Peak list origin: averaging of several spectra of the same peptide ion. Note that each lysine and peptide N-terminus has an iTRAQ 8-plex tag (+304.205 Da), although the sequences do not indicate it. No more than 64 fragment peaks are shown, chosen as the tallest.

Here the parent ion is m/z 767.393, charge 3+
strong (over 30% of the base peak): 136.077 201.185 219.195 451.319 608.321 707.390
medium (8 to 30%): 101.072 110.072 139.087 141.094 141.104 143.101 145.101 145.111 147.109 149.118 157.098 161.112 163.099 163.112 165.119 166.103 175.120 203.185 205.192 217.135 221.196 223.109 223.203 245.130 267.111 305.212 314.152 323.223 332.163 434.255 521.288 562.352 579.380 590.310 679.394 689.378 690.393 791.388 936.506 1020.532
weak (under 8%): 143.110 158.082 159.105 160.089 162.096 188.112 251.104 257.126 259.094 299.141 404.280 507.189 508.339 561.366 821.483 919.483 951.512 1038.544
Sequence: ESSVPFSYYDNQQK (99%)
Formula: C89[13C]14H154N24[15N]2O33
Backbone bonds with an ion: 10 of 13
Fragment annotation: 451.319 (y1) | 579.380 (y2) | 821.483 (y4) | 936.506 (y5) | 434.255 (b1) | 521.288 (b2) | 608.321 (b3) | 707.390 (b4) | 951.512 (b6) | 1038.544 (b7) | 561.366 (y2-H2O) | 562.352 (y2-NH3) | 919.483 (y5-NH3) | 590.310 (b3-H2O) | 689.378 (b4-H2O) | 1020.532 (b7-H2O) | 679.394 (a4) | 314.152 (int PFS-H2O) | 332.163 (int PFS) | 101.072 (Q immonium) | 136.077 (Y immonium) | 305.212 (intact tag) | 690.393 (b4-H2O iso1)

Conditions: Sample species: Escherichia coli. Fragment ions were generated by HCD.